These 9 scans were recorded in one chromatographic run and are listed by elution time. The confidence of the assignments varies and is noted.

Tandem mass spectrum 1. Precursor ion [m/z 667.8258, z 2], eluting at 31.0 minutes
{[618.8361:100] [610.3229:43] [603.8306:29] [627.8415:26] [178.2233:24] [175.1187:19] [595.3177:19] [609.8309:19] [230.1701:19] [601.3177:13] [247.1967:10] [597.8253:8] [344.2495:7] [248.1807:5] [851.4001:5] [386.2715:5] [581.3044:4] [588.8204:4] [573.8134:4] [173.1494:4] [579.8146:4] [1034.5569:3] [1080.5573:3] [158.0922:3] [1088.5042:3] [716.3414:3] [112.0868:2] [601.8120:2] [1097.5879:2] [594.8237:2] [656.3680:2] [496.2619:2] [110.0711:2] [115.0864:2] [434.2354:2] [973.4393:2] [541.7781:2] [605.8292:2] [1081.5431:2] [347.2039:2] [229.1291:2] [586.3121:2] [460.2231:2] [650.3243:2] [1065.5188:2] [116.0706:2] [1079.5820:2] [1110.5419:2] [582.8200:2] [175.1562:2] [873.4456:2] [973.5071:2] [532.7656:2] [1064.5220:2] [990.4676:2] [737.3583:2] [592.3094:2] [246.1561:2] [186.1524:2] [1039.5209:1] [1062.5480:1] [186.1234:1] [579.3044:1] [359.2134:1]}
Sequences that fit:
1. [TMT6plex]-RNSS[Phospho]FSTAR [0.85]
2. [TMT6plex]-RNS[Phospho]SFSTAR [0.10]
Positional isomers that this scan does not fully resolve.
Chemical formula: C49[13C]4H89N17[15N]O20P; Explained intensity: 38%; Taxon: Mus musculus
Explained peaks, assuming the first:
* 175.1187 = y1
* 246.1561 = y2
* 347.2039 = y3
* 434.2354 = y4
* 581.3044 = y5
* 386.2715 = b1
* 158.0922 = y1-NH3
* 229.1291 = y2-NH3
* 650.3243 = y6-H3PO4
* 737.3583 = y7-H3PO4
* 851.4001 = y8-H3PO4
* 656.3680 = b4-H3PO4
* 496.2619 = b7-H3PO4^2
* 1062.5480 = b8-H3PO4
* 618.8361 = prec-H3PO4^2
* 112.0868 = immonium R-NH3
* 230.1701 = tag ion

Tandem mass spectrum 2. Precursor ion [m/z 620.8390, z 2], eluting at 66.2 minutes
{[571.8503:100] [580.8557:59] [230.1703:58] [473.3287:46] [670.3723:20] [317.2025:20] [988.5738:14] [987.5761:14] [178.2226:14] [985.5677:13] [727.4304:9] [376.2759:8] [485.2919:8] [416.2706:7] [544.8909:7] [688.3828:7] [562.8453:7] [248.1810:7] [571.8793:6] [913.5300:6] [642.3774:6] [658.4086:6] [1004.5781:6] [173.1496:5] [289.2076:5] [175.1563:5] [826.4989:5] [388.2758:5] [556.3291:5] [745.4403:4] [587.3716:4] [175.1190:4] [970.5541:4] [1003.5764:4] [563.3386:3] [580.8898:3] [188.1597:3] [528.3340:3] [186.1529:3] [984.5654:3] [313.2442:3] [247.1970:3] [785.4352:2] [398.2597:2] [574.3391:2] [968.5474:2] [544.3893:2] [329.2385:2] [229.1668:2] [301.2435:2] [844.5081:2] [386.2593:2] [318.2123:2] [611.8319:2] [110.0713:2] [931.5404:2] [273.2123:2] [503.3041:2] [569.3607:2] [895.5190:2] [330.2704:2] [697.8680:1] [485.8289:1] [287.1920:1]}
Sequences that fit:
1. [TMT6plex]-SVS[Phospho]ANPK[TMT6plex] [0.99]
Chemical formula: C45[13C]8H92N11[15N]2O18P; Explained intensity: 56%; Taxon: Mus musculus
Explained peaks:
* 376.2759 = y1
* 473.3287 = y2
* 587.3716 = y3
* 658.4086 = y4
* 317.2025 = b1
* 416.2706 = b2
* 569.3607 = y3-H2O
* 727.4304 = y5-H3PO4
* 826.4989 = y6-H3PO4
* 398.2597 = b2-H2O
* 485.2919 = b3-H3PO4
* 556.3291 = b4-H3PO4
* 670.3723 = b5-H3PO4
* 289.2076 = a1
* 388.2758 = a2
* 571.8503 = prec-H3PO4^2
* 611.8319 = prec-H2O^2
* 230.1703 = tag ion

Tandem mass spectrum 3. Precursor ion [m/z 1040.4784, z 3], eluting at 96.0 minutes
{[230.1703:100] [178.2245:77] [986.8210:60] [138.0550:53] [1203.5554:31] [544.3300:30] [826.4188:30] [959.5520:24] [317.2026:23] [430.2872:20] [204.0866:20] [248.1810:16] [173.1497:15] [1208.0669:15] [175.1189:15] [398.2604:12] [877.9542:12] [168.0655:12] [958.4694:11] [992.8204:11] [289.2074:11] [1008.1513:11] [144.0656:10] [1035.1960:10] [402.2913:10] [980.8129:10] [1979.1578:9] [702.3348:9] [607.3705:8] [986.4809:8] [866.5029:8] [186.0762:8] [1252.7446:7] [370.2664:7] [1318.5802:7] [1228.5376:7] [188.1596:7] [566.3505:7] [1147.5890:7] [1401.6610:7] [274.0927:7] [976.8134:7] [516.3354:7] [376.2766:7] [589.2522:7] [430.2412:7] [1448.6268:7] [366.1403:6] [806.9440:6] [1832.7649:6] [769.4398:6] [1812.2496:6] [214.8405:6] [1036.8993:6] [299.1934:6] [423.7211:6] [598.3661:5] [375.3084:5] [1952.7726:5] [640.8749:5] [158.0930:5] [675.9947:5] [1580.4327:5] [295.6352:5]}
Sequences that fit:
1. [TMT6plex]-SLNPQK[TMT6plex]S[Phospho]GEEEDSGSAAQLGM[Oxidation]C[Carbamidomethyl]NR [0.70]
2. [TMT6plex]-SLNPQK[TMT6plex]SGEEEDS[Phospho]GSAAQLGM[Oxidation]C[Carbamidomethyl]NR [0.10]
3. [TMT6plex]-SLNPQK[TMT6plex]SGEEEDSGS[Phospho]AAQLGM[Oxidation]C[Carbamidomethyl]NR [0.05]
Positional isomers that this scan does not fully resolve.
Taxon: Mus musculus
Explained peaks, assuming the first:
* 175.1189 = y1
* 317.2026 = b1
* 430.2872 = b2
* 544.3300 = b3
* 769.4398 = b5
* 158.0930 = y1-NH3
* 589.2522 = y5-CH4SO
* 702.3348 = y6-CH4SO
* 1203.5554 = y12-CH4SO
* 1318.5802 = y13-CH4SO
* 598.3661 = b7-H3PO4^2
* 1252.7446 = b8-H3PO4
* 877.9542 = b12-H3PO4^2
* 289.2074 = a1
* 402.2913 = a2
* 516.3354 = a3
* 230.1703 = tag ion

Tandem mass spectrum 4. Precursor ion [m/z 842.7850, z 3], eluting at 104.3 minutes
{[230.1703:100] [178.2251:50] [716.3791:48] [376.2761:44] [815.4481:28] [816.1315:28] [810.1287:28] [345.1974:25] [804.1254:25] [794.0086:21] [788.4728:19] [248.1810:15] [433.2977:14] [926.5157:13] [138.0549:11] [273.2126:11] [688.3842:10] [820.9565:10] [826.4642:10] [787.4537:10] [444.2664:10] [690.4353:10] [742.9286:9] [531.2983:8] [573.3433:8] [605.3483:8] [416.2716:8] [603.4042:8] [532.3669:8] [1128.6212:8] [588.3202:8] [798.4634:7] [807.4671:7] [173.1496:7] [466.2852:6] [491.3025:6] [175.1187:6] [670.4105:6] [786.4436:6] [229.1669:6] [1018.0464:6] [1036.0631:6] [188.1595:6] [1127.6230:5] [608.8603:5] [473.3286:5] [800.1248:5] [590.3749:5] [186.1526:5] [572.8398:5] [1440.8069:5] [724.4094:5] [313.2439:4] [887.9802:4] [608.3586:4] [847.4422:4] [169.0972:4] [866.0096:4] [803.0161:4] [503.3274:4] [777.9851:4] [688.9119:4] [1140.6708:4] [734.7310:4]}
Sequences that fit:
1. [TMT6plex]-DVSGQVPSAGK[TMT6plex]SS[Phospho]PTVDK[TMT6plex] [0.90]
Chemical formula: C97[13C]12H184N24[15N]3O38P; Explained intensity: 52%; Taxon: Mus musculus
Explained peaks:
* 376.2761 = y1
* 491.3025 = y2
* 590.3749 = y3
* 788.4728 = y5
* 345.1974 = b1
* 444.2664 = b2
* 531.2983 = b3
* 588.3202 = b4
* 716.3791 = b5
* 815.4481 = b6
* 742.9286 = b11^2
* 786.4436 = b12^2
* 573.3433 = y3-NH3
* 807.4671 = y12-H3PO4^2
* 820.9565 = b13-H3PO4^2
* 416.2716 = a2
* 688.3842 = a5
* 787.4537 = a6
* 810.1287 = prec-H3PO4^3
* 670.4105 = PSAGK[TMT6plex] internal
* 230.1703 = tag ion

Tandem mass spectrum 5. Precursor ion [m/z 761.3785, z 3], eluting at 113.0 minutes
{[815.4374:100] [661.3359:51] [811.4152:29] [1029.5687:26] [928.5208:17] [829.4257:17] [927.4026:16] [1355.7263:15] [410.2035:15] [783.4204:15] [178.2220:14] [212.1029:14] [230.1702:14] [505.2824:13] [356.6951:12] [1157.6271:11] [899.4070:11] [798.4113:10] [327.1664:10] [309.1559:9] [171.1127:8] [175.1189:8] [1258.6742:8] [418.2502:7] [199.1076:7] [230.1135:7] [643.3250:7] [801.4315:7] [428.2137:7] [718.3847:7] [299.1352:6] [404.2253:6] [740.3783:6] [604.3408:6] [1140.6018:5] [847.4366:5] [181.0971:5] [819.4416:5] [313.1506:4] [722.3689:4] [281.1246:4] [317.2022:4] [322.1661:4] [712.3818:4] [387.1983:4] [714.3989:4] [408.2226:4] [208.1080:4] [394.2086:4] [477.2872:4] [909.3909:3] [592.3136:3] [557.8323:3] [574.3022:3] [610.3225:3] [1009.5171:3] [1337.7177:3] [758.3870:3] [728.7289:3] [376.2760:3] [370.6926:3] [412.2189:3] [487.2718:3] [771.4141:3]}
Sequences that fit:
1. [TMT6plex]-STSSS[Phospho]PAPTQTLPNSITQR [0.98]
Chemical formula: C89[13C]4H158N26[15N]O37P; Explained intensity: 74%; Taxon: Mus musculus
Explained peaks:
* 175.1189 = y1
* 404.2253 = y3
* 604.3408 = y5
* 718.3847 = y6
* 815.4374 = y7
* 408.2226 = y7^2
* 928.5208 = y8
* 1029.5687 = y9
* 1157.6271 = y10
* 1258.6742 = y11
* 1355.7263 = y12
* 317.2022 = b1
* 418.2502 = b2
* 505.2824 = b3
* 592.3136 = b4
* 927.4026 = b7
* 387.1983 = y3-NH3
* 798.4113 = y7-NH3
* 1140.6018 = y10-NH3
* 1337.7177 = y12-H2O
* 487.2718 = b3-H2O
* 574.3022 = b4-H2O
* 661.3359 = b5-H3PO4
* 758.3870 = b6-H3PO4
* 829.4257 = b7-H3PO4
* 909.3909 = b7-H2O
* 477.2872 = a3
* 899.4070 = a7
* 171.1127 = PT-CO internal
* 181.0971 = PT-H2O internal
* 199.1076 = PT internal
* 212.1029 = PN internal
* 230.1135 = TQ internal
* 281.1246 = PNS-H2O internal
* 299.1352 = PNS internal
* 309.1559 = PTQ-H2O internal
* 327.1664 = PTQ internal
* 412.2189 = LPNS internal
* 428.2137 = PTQT internal
* 230.1702 = tag ion

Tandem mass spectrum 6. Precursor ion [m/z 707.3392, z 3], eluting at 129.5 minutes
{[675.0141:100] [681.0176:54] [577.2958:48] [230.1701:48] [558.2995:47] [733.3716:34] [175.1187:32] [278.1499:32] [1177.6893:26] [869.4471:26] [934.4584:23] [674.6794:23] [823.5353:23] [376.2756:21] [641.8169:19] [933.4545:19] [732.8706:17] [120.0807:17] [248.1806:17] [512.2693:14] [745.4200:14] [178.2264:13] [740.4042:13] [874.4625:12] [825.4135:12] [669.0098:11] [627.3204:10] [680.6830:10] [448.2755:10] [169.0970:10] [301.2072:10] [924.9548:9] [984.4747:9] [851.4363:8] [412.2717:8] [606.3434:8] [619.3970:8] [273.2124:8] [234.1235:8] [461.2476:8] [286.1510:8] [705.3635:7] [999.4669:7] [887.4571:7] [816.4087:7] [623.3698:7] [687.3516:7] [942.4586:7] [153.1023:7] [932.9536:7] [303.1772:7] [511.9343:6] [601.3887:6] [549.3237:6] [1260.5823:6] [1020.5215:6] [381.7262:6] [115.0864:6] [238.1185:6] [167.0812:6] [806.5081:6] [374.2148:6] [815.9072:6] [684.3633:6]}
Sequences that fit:
1. [TMT6plex]-AFTGREFDELS[Phospho]PSAQR [0.99]
Chemical formula: C86[13C]4H140N24[15N]O32P; Explained intensity: 42%; Taxon: Mus musculus
Explained peaks:
* 175.1187 = y1
* 303.1772 = y2
* 374.2148 = y3
* 461.2476 = y4
* 558.2995 = y5
* 301.2072 = b1
* 448.2755 = b2
* 549.3237 = b3
* 606.3434 = b4
* 381.7262 = b5^2
* 577.2958 = b8^2
* 641.8169 = b9^2
* 286.1510 = y2-NH3
* 627.3204 = y6-H3PO4
* 740.4042 = y7-H3PO4
* 869.4471 = y8-H3PO4
* 984.4747 = y9-H3PO4
* 1260.5823 = y11-H3PO4
* 745.4200 = b5-NH3
* 874.4625 = b6-NH3
* 732.8706 = b11-H3PO4^2
* 273.2124 = a1
* 674.6794 = prec-H3PO4^3
* 120.0807 = immonium F
* 230.1701 = tag ion

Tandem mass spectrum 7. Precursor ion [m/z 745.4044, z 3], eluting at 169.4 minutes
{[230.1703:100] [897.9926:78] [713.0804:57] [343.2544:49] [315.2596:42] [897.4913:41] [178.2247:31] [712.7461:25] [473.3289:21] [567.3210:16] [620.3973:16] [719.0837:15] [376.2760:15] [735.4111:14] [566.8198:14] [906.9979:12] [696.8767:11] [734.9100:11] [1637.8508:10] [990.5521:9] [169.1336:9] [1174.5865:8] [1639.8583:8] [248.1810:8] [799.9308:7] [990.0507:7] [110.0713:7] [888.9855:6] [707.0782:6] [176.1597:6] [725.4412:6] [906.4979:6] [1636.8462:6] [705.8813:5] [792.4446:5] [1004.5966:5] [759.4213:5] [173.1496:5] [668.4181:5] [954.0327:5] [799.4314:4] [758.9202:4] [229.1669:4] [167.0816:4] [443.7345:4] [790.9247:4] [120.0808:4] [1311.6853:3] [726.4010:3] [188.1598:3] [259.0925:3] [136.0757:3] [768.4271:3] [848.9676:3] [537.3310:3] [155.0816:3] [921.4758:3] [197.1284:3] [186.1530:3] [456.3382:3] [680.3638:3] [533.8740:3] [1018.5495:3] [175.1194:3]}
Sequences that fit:
1. [TMT6plex]-IPVEGPLS[Phospho]PSRGDFPK[TMT6plex] [0.99]
Chemical formula: C93[13C]8H163N22[15N]2O30P; Explained intensity: 70%; Taxon: Mus musculus
Explained peaks:
* 376.2760 = y1
* 473.3289 = y2
* 620.3973 = y3
* 792.4446 = y5
* 566.8198 = y8^2
* 343.2544 = b1
* 668.4181 = b4
* 725.4412 = b5
* 1018.5495 = y7-NH3
* 734.9100 = y12-H3PO4^2
* 799.4314 = y13-H3PO4^2
* 848.9676 = y14-H3PO4^2
* 897.4913 = y15-H3PO4^2
* 1004.5966 = b8-H3PO4
* 758.9202 = b13-H3PO4^2
* 315.2596 = a1
* 712.7461 = prec-H3PO4^3
* 120.0808 = immonium F
* 230.1703 = tag ion
* 567.3210 = y8^2 iso1
* 713.0804 = prec-H3PO4^3 iso1
* 735.4111 = y12-H3PO4^2 iso1
* 759.4213 = b13-H3PO4^2 iso1
* 799.9308 = y13-H3PO4^2 iso1
* 897.9926 = y15-H3PO4^2 iso1

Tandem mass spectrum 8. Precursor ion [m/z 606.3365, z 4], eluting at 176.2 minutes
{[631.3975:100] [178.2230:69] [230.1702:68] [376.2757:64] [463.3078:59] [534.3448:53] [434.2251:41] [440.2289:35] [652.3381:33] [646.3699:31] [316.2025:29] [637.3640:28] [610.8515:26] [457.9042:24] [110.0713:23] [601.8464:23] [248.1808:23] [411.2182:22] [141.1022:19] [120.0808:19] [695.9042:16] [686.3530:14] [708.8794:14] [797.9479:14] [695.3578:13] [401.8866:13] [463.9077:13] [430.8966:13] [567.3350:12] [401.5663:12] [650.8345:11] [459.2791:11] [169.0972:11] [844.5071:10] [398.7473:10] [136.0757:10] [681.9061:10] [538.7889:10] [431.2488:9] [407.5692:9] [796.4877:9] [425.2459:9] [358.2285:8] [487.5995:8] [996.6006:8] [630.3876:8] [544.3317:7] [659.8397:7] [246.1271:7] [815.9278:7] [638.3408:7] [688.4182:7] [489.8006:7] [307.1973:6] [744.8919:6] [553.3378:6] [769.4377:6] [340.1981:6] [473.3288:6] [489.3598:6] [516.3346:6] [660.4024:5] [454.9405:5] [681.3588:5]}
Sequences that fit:
1. [TMT6plex]-RILS[Phospho]DVTHSAVFGVPASK[TMT6plex] [0.95]
Chemical formula: C100[13C]8H179N26[15N]2O32P; Explained intensity: 61%; Taxon: Mus musculus
Explained peaks:
* 376.2757 = y1
* 463.3078 = y2
* 534.3448 = y3
* 631.3975 = y4
* 316.2025 = y4^2
* 411.2182 = b8^3
* 659.8397 = b9^2
* 440.2289 = b9^3
* 695.3578 = b10^2
* 463.9077 = b10^3
* 744.8919 = b11^2
* 516.3346 = y3-H2O
* 307.1973 = y4-H2O^2
* 796.4877 = b5-H3PO4
* 398.7473 = b5-H3PO4^2
* 996.6006 = b7-H3PO4
* 538.7889 = b7-H2O^2
* 567.3350 = b8-H3PO4^2
* 610.8515 = b9-H3PO4^2
* 650.8345 = b9-H2O^2
* 646.3699 = b10-H3PO4^2
* 686.3530 = b10-H2O^2
* 695.9042 = b11-H3PO4^2
* 769.4377 = b12-H3PO4^2
* 797.9479 = b13-H3PO4^2
* 141.1022 = PA-CO internal
* 169.0972 = PA internal
* 110.0713 = immonium H
* 120.0808 = immonium F
* 230.1702 = tag ion

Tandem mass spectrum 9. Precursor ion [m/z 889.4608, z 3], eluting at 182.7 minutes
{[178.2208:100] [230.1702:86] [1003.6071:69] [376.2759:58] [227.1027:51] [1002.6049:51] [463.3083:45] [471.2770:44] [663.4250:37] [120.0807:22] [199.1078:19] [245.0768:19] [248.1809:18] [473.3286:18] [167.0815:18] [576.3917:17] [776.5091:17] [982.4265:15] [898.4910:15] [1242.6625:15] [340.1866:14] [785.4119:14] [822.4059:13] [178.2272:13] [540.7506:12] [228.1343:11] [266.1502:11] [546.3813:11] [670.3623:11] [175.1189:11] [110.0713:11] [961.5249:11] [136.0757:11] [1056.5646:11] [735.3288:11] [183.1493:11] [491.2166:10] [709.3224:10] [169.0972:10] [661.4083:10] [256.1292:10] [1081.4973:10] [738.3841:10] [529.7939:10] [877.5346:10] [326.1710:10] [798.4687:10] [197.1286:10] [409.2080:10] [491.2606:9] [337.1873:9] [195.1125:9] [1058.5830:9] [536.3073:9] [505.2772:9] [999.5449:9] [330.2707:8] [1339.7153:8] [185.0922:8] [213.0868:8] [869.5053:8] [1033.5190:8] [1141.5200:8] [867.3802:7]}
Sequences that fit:
1. [TMT6plex]-ATS[Phospho]PSNNVDEVQIPEISLSK[TMT6plex] [0.80]
2. [TMT6plex]-AT[Phospho]SPSNNVDEVQIPEISLSK[TMT6plex] [0.10]
Positional isomers that this scan does not fully resolve.
Taxon: Mus musculus
Explained peaks, assuming the first:
* 376.2759 = y1
* 463.3083 = y2
* 576.3917 = y3
* 663.4250 = y4
* 776.5091 = y5
* 1002.6049 = y7
* 867.3802 = b6
* 471.2770 = b3-H3PO4
* 735.3288 = b5-H2O
* 340.1866 = IPE internal
* 230.1702 = tag ion

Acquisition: The biological source of the sample is Mus musculus. Lysis, trypsin digestion, TMT labelling, pooling, Fe-NTA phosphopeptide enrichment; nanoLC C18 180 min gradient on Orbitrap Fusion Lumos, DDA with HCD MS2 in Orbitrap. Recorded for this sample: strain: mouse embryonic fibroblasts; material: cells; medium: 25 mM glucose medium; extract: Fe-NTA phosphopeptide enrichment; mixed genotypes: IRE1 knockout and IRE1 knockout with IRE1-HA re-expression. The proteins were cleaved with trypsin. MS instrument: Orbitrap Fusion Lumos | fragmentation: HCD.